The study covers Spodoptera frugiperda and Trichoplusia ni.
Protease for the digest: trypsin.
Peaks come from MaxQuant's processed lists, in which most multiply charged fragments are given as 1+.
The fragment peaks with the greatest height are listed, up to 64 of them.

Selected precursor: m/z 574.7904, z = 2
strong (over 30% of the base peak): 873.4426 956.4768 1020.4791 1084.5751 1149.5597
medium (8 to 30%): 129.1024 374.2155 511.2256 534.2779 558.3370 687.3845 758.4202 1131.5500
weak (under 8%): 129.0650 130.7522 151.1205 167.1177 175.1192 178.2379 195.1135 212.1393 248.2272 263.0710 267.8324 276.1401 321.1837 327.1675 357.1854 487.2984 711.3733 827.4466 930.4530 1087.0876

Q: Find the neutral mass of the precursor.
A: Neutral mass = 2 × (m/z − 1.00728) = 1147.566 Da.

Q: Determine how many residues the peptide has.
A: Length: 10 residues.

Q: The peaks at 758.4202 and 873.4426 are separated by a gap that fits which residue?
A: Spacing 115.0224 -> aspartate (D), residue mass 115.0269.

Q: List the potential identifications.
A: KM[+15.9949]DAEAIAQR [very strong, 99%]

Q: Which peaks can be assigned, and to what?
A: 175.1192 = y1; 212.1393 = b2-CH4SO; 276.1401 = b2; 327.1675 = b3-CH4SO; 357.1854 = y3-NH3; 374.2155 = y3; 487.2984 = y4; 558.3370 = y5; 687.3845 = y6; 711.3733 = b7-CH4SO; 758.4202 = y7; 873.4426 = y8; 956.4768 = y9-CH4SO; 1020.4791 = y9

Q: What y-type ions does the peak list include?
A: y1, y3, y4, y5, y6, y7, y8 and y9.

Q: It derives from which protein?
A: Eukaryotic translation initiation factor 3 subunit A (LOC113502878, A0A7E5WI27, Trichoplusia ni), residues 667 to 676.